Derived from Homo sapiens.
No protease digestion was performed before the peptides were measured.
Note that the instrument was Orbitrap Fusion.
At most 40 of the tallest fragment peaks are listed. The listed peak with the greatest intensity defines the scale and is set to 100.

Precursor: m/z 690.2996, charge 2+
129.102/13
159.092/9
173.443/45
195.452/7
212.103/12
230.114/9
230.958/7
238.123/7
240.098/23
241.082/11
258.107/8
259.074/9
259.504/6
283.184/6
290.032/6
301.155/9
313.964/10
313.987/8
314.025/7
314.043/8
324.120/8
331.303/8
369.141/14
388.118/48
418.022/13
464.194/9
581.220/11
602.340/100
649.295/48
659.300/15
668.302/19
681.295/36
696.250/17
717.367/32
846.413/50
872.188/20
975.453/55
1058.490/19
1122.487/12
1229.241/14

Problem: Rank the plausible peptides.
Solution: {"QEM(+15.99)EEDQRWL": 0.99}

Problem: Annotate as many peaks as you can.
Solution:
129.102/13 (?)
159.092/9 (Imm-W)
173.443/45 (?)
195.452/7 (?)
212.103/12 (?)
230.114/9 (a2)
230.958/7 (?)
238.123/7 (?)
240.098/23 (b2-H2O)
241.082/11 (b2-NH3)
258.107/8 (b2)
259.074/9 (?)
259.504/6 (?)
283.184/6 (?)
290.032/6 (?)
301.155/9 (?)
313.964/10 (?)
313.987/8 (?)
314.025/7 (?)
314.043/8 (?)
324.120/8 (?)
331.303/8 (?)
369.141/14 (?)
388.118/48 (b3-NH3)
418.022/13 (?)
464.194/9 (?)
581.220/11 (?)
602.340/100 (y4)
649.295/48 (?)
659.300/15 (?)
668.302/19 (?)
681.295/36 (prec-H2O++)
696.250/17 (?)
717.367/32 (y5)
846.413/50 (y6)
872.188/20 (?)
975.453/55 (y7)
1058.490/19 (y8-CH4SO)
1122.487/12 (y8)
1229.241/14 (?)

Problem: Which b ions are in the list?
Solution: b2.

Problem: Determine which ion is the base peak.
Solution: The signal at m/z 602.340 corresponds to y4, namely the last 4 residues (QRWL), charge 1+.

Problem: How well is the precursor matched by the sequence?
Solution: Taking 690.2984 as the calculated m/z, the error equals +1.7 ppm.